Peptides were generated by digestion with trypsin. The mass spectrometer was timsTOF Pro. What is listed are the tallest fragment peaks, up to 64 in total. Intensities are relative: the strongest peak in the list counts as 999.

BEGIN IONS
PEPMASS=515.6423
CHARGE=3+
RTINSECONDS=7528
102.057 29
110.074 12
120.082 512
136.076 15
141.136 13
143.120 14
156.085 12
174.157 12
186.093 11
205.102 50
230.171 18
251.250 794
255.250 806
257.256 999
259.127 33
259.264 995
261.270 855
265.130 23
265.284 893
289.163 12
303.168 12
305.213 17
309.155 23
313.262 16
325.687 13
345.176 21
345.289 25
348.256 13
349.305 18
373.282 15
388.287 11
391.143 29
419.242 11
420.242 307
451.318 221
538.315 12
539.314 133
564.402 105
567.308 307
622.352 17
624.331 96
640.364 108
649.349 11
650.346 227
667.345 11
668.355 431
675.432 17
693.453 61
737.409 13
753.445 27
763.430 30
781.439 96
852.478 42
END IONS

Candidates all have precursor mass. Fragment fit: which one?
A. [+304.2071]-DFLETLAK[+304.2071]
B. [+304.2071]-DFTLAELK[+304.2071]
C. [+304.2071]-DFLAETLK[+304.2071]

B.

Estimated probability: 99%
Ion assignments: y1 +K[+304.2071] = 451.318 | y2 +L = 564.402 | b1 +[+304.2071]-D = 420.242 | b2 +F = 567.308 | b3 +T = 668.355 | b4 +L = 781.439 | b5 +A = 852.478 | y3-H2O = 675.432 | b3-H2O = 650.346 | b4-H2O = 763.430 | a2 = 539.314 | a3 = 640.364 | a4 = 753.445 | imm(F) = 120.082 | intact tag = 305.213